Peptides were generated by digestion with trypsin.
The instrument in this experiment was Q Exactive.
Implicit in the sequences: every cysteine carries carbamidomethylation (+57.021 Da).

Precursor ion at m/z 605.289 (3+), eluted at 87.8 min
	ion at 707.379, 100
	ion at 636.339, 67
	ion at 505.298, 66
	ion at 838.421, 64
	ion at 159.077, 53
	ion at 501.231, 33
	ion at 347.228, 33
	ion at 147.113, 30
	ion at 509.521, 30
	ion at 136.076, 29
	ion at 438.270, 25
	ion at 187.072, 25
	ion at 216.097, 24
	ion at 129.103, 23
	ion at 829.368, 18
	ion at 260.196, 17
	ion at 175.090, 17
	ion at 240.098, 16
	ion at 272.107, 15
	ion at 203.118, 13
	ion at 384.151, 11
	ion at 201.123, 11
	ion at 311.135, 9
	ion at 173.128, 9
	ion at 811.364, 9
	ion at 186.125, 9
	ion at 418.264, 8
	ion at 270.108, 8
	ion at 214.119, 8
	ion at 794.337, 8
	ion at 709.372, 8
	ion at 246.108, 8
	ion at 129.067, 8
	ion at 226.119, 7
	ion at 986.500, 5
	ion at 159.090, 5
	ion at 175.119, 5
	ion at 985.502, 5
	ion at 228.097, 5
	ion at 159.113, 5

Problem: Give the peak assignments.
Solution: y(1) +K (147.11); y(2) +I (260.20); y(3) +S (347.23); y(4) +A (418.26); y(5) +S (505.30); y(6) +M (636.34); y(7) +A (707.38); y(8) +M (838.42); y(9) +F (985.50); b(2) +DA (187.07); b(5) +TNV (501.23); b(8) +EQA (829.37); y(1)-H2O (129.10); y(4)-NH3^2+ (201.12); b(3)-H2O (270.11); b(4)-H2O (384.15); b(8)-H2O (811.36); a(2) (159.08); int. NV-CO (186.13); int. NV (214.12); int. TN (216.10); int. SAS-H2O (228.10); int. SAS (246.11); y(9) isotope (986.50)

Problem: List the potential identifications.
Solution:
- DATNVEQAFMAMSASIK (0.99)

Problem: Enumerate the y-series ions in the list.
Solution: y1, y2, y3, y4, y5, y6, y7, y8 and y9.